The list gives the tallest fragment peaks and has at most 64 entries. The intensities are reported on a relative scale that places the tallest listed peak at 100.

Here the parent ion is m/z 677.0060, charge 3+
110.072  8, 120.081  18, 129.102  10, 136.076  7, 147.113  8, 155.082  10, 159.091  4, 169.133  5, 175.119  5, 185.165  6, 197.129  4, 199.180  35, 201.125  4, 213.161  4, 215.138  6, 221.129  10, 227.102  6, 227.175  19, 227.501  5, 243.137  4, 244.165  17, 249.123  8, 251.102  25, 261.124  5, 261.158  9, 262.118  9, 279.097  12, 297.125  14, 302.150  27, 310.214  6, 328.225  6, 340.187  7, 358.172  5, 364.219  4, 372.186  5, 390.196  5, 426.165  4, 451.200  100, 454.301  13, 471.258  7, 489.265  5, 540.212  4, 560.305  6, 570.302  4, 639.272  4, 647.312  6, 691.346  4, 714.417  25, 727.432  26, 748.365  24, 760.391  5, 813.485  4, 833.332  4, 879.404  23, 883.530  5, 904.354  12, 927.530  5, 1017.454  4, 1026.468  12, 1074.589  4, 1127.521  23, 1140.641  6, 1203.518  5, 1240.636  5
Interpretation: DFHNTSMALEGVPELLQK [fairly high]
Modified residues: none; Precursor error: -1.2 ppm; Intensity explained: 15%; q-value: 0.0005; Taxon: Bos taurus; Observed mass: 2027.996 Da; Order taken from the database: D1-M7, P13-Q17
Matched peaks:
110.072 → immonium H
120.081 → immonium F
129.102 → y1-H2O
147.113 → y1
364.219 → y6++
727.432 → y6
833.332 → b7
883.530 → y8
904.354 → b8
1017.454 → b9
1203.518 → b11
Apparently also in the isolation window: DYFNVPYPLPK/2 at m/z 676.85, with y2 244.165, b2 279.097, b3 426.165, y4 454.301, b4 540.212, y6 714.417, y7 813.485, y8 927.530

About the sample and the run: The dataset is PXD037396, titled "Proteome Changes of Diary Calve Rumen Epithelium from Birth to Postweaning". This one is from Bos taurus. Sample details: strain: Holstein; material: rumen epithelium. Proteins were subjected to digestion with trypsin. The measurements used Q Exactive HF as the mass spectrometer and HCD for fragmentation.